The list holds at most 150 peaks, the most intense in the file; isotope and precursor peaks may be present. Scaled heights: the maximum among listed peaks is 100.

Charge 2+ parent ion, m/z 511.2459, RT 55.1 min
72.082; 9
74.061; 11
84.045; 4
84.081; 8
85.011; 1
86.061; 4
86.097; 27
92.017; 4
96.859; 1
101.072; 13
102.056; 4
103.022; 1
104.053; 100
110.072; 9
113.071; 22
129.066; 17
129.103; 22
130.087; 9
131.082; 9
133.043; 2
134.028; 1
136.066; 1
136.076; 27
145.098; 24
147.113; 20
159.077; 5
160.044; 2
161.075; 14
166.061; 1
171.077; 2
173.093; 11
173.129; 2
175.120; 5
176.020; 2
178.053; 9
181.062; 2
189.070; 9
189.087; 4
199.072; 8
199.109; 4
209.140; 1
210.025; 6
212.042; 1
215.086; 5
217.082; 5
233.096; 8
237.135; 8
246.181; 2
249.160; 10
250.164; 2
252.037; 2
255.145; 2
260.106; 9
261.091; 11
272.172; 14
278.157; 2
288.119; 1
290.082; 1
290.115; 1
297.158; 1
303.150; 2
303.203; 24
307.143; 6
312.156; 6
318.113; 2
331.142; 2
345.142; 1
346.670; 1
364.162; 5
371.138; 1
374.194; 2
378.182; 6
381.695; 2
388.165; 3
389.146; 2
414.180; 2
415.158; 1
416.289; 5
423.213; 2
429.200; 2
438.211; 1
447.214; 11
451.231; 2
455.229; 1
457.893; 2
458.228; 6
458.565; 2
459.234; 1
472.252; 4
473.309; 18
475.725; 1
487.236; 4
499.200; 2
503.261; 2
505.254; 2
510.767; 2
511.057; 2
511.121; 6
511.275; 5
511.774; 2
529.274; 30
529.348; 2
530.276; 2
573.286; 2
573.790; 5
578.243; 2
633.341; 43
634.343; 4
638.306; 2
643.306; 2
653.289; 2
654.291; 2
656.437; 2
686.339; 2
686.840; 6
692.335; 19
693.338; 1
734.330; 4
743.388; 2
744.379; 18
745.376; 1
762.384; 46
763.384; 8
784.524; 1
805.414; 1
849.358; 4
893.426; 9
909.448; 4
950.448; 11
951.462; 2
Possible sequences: {"AGMEC[Carbamidomethyl]GIGVK": 0.99}
Chemical formula: C41H72N12O14S2 | Monoisotopic mass: 1020.4732 Da | Error: +3.9 ppm | Backbone bonds with an ion: 9 of 9 | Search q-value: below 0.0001 | Protein match: Translation initiation factor IF-2 (infB, Q9HV55) | Protein positions: 808-817 | Precursor neutral mass: 1020.477 Da | Order taken from the database: none
Annotated peaks: 147.113 [y1]; 246.181 [y2]; 303.203 [y3]; 416.289 [y4]; 473.309 [y5]; 633.341 [y6]; 762.384 [y7]; 381.695 [y7 2+]; 893.426 [y8]; 447.214 [y8 2+]; 950.448 [y9]; 475.725 [y9 2+]; 129.066 [b2]; 260.106 [b3]; 389.146 [b4]; 129.103 [y1-H2O]; 130.087 [y1-NH3]; 744.379 [y7-H2O]; 438.211 [y8-H2O 2+]; 371.138 [b4-H2O]; 101.072 [a2]; 161.075 [internal-GM-CO]; 189.070 [internal-GM]; 233.096 [internal-ME-CO]; 261.091 [internal-ME]; 290.082 [internal-EC[Carbamidomethyl]]; 318.113 [internal-GME]; 331.142 [internal-C[Carbamidomethyl]GI]; 388.165 [internal-C[Carbamidomethyl]GIG]; 72.082 [immonium V]; 84.045 [immonium E-H2O]; 84.081 [immonium K-NH3]; 86.097 [immonium L/I]; 102.056 [immonium E]; 104.053 [immonium M]; 133.043 [immonium C(cam)]; 634.343 [y6 M+1]; 745.376 [y7-H2O M+1]; 763.384 [y7 M+1]

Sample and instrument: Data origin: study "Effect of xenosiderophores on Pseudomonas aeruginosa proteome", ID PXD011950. This one is from Pseudomonas aeruginosa PAO1. The study asks how Pseudomonas aeruginosa changes its proteome when it senses siderophores made by other microbes (xenosiderophores). PAO1 was grown under iron starvation with or without different xenosiderophores, and cell lysates were analysed by shotgun proteomics in biological triplicates. The sample: strain: PAO1; material: cell lysate; medium: iron-starvation medium. The digestion used trypsin. Acquisition instrument: Q Exactive.